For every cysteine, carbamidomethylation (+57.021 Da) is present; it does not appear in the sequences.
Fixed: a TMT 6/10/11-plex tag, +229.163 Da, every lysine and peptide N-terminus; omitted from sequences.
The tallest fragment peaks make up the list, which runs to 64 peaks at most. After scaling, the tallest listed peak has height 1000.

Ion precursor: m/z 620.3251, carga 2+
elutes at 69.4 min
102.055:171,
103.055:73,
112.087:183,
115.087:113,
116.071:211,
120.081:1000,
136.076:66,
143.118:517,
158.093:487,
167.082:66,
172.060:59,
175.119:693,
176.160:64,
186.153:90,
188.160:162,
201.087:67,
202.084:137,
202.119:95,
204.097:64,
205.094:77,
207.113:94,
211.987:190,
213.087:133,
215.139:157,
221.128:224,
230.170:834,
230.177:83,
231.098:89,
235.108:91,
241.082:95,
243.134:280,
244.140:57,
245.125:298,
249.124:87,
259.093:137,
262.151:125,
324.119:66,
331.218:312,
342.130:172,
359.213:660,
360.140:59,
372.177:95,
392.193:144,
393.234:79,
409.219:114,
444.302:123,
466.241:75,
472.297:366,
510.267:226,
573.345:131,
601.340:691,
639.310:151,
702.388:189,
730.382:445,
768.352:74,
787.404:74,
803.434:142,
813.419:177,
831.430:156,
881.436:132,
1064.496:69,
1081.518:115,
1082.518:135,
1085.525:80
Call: ELEETFSR
Assignment confidence: confident
Runners-up: none in contention
Modified residues: only the fixed ones
Formula: C51[13C]4H87N12[15N]O19
Mass error: +0.9 ppm
Intensity explained: 78%
Backbone bonds with an ion: 7 of 7
Protein match: DNA polymerase delta catalytic subunit (PolD1, P54358)
Organism: Drosophila melanogaster
Neutral mass: 1238.636 Da
Stretches of unproven order: none
Peak labels:
  175.119 y1 +R
  262.151 y2 +S
  409.219 y3 +F
  510.267 y4 +T
  639.310 y5 +E
  768.352 y6 +E
  881.436 y7 +L
  359.213 b1 +E
  472.297 b2 +L
  601.340 b3 +E
  730.382 b4 +E
  831.430 b5 +T
  158.093 y1-NH3
  244.140 y2-H2O
  245.125 y2-NH3
  392.193 y3-NH3
  813.419 b5-H2O
  331.218 a1
  444.302 a2
  573.345 a3
  702.388 a4
  803.434 a5
  207.113 int(FS-CO)
  213.087 int(ET-H2O)
  215.139 int(LE-CO)
  221.128 int(TF-CO)
  231.098 int(ET)
  235.108 int(FS)
  241.082 int(EE-H2O)
  243.134 int(LE)
  249.124 int(TF)
  259.093 int(EE)
  342.130 int(EET-H2O)
  360.140 int(EET)
  372.177 int(LEE)
  102.055 immonium E
  112.087 immonium R-NH3
  120.081 immonium F
  230.170 tag ion

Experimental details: The sample was prepared from Drosophila melanogaster. The sample: material: whole embryos; time: 3-5 h after egg laying (post-MZT); extract: iPOND streptavidin pull-down of EdU-labelled nascent chromatin; multiplexed conditions: EdU pulse and thymidine chase replicates. The proteins were cleaved with trypsin. The data were collected using HCD fragmentation.